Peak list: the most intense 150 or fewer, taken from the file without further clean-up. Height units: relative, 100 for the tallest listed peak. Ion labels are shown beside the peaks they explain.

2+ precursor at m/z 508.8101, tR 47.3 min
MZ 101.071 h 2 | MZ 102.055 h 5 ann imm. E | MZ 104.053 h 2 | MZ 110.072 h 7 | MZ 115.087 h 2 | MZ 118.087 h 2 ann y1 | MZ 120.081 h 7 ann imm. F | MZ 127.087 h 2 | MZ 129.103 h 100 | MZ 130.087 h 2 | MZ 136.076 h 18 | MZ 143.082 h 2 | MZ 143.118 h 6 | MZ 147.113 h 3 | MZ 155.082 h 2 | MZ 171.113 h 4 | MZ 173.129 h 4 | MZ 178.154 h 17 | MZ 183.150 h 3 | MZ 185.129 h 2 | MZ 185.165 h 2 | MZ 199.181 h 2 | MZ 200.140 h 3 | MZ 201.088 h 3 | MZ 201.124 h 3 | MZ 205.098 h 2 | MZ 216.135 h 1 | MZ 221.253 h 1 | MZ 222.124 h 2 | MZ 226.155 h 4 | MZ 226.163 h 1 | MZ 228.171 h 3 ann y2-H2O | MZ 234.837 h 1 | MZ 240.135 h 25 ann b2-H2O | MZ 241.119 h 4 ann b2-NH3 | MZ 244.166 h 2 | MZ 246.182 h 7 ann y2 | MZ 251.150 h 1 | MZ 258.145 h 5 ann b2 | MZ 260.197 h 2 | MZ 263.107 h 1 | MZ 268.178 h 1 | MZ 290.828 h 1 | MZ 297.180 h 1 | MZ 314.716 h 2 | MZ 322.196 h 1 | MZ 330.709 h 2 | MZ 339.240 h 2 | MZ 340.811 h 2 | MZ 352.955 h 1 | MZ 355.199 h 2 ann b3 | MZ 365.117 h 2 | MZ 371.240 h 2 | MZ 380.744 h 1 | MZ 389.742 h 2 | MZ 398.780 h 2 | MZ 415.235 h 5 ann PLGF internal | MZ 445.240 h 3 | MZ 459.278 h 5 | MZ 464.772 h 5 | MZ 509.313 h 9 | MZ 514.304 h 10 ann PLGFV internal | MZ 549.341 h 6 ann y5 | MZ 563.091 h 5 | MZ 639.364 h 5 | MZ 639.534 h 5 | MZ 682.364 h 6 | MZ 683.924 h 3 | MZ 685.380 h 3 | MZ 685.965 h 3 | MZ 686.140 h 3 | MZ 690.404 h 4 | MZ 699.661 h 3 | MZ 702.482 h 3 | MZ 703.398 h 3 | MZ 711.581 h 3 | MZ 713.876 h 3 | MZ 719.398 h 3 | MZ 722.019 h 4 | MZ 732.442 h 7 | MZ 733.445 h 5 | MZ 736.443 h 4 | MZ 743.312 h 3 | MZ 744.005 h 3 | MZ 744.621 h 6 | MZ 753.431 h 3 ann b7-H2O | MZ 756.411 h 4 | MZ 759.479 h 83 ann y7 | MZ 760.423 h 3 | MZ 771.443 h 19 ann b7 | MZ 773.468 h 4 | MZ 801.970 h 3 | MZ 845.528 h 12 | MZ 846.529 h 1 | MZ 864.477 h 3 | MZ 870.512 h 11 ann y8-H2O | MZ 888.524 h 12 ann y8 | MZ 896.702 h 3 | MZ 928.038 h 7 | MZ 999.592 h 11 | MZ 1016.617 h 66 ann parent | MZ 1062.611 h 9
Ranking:
- KEPLGFVKV (0.99)
Modifications: none
Molecular formula: C49H81N11O12
Monoisotopic mass: 1015.6066 Da
Mass error: -1.0 ppm
Explained intensity: 41%
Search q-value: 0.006
From protein: Synaptophysin (SYP, P08247)
Taxon: Homo sapiens
Observed mass: 1015.606 Da
Order not shown by the fragments: G5-V7

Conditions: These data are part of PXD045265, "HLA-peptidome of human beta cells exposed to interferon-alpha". The sample was taken from Homo sapiens. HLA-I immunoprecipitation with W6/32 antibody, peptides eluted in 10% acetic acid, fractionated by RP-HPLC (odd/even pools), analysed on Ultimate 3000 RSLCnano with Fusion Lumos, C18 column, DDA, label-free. Experimental condition: strain: ECN90 beta-cell line; material: pancreatic beta cells; treatment: interferon-alpha; fraction: even HPLC fractions pool. Digestion enzyme: none used.